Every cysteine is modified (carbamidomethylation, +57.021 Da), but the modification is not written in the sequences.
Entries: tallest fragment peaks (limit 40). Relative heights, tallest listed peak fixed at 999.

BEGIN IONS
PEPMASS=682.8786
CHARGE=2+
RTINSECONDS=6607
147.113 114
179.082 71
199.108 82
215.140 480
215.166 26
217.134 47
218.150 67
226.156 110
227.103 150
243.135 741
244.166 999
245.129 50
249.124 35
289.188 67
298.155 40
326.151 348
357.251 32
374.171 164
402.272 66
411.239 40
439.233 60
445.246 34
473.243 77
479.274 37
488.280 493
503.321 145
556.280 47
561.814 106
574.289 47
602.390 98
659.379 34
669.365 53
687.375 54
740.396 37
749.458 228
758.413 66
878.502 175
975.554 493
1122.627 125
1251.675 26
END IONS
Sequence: LEFPEFVTLAAK - 99%
Formula: C66H101N13O18; Intensity explained: 67%; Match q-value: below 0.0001; Stretches of unproven order: none
Fragment matches: 147.113 y1; 199.108 internal PE-28; 215.140 a2; 217.134 internal FP-28; 218.150 y2; 227.103 internal PE; 243.135 b2; 245.129 internal FP; 289.188 y3; 374.171 internal EFP; 402.272 y4; 473.243 internal PEFV; 479.274 y9-18(2+); 488.280 y9(2+); 503.321 y5; 561.814 y10(2+); 574.289 internal PEFVT; 602.390 y6; 687.375 internal PEFVTL; 749.458 y7; 878.502 y8; 975.554 y9; 1122.627 y10; 1251.675 y11

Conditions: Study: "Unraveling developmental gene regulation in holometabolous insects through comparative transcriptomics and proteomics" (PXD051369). The specimen is from Bombyx mori. Experimental condition: material: whole animal; time: pupa, day 3 post-pupation; stage: pupa. Enzyme: trypsin. How were the spectra acquired? On Orbitrap Exploris 480, using HCD.